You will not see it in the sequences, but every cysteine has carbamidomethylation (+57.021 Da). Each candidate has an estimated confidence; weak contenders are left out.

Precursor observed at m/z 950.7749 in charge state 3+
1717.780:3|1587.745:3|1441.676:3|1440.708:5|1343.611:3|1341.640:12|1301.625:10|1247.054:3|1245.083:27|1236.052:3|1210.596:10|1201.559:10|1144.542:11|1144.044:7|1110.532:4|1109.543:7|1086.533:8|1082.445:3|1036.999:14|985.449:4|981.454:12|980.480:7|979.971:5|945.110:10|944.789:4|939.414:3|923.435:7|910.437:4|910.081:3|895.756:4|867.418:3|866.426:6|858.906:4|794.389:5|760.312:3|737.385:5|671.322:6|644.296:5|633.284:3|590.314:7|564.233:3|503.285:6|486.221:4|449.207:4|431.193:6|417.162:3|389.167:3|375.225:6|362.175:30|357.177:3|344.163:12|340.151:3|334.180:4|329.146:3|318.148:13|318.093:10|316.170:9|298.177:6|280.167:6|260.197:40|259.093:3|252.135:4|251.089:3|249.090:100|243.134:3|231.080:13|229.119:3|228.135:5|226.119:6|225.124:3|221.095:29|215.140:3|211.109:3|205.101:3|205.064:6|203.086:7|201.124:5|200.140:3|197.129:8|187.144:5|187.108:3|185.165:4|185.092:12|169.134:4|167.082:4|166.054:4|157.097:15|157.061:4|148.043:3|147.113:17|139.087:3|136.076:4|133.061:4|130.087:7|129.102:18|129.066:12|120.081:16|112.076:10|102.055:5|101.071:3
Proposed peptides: {"M[Oxidation]TLSDDVNLEEFVMTKDEFSGADIK": "99%"}
Calculated monoisotopic mass: 2849.2987 Da | Error: +1.5 ppm | Cleavages seen: 22 of 24 | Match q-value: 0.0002 | Precursor neutral mass: 2849.303 Da | Residues the ladder does not order: M1-T2, G21-A22
Fragment annotation: GA-CO internal at 101.07, immonium E at 102.06, immonium F at 120.08, GA internal at 129.07, y1-H2O at 129.10, y1-NH3 at 130.09, y1 at 147.11, b2-CH4SO at 185.09, TL-CO internal at 187.14, TL-H2O internal at 197.13, NL-CO internal at 200.14, LS internal at 201.12, TL internal at 215.14, a2 at 221.10, LE-H2O internal at 225.12, NL internal at 228.14, DI internal at 229.12, b2-H2O at 231.08, LE internal at 243.13, b2 at 249.09, EE internal at 259.09, y2 at 260.20, b3-CH4SO at 298.18, SDD internal at 318.09, DVN internal at 329.15, a3 at 334.18, b3-H2O at 344.16, NLE internal at 357.18, b3 at 362.18, y3 at 375.23, SDDV internal at 417.16, b4-H2O at 431.19, b4 at 449.21, NLEE internal at 486.22, y5 at 503.29, b5 at 564.23, y6 at 590.31, y12²⁺ at 671.32, y7 at 737.39, b7-H2O at 760.31, y14²⁺ at 794.39, y15²⁺ at 858.91, y8 at 866.43, y16²⁺ at 923.44, y17²⁺ at 979.97, y17²⁺ isotope at 980.48, y9 at 981.45, y18²⁺ at 1037.00, y19²⁺ at 1086.53, y10 at 1109.54, y20²⁺ at 1144.04, y20²⁺ isotope at 1144.54, y21²⁺ at 1201.56, y11 at 1210.60, y22²⁺ at 1245.08, y23²⁺ at 1301.63, y12 at 1341.64, b24-H2O²⁺ at 1343.61, y13 at 1440.71

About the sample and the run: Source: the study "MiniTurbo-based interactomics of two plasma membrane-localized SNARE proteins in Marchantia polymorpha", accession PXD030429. The sample originates from Marchantia polymorpha. For digestion, trypsin was used. MS2 spectra: HCD, acquired on Q Exactive.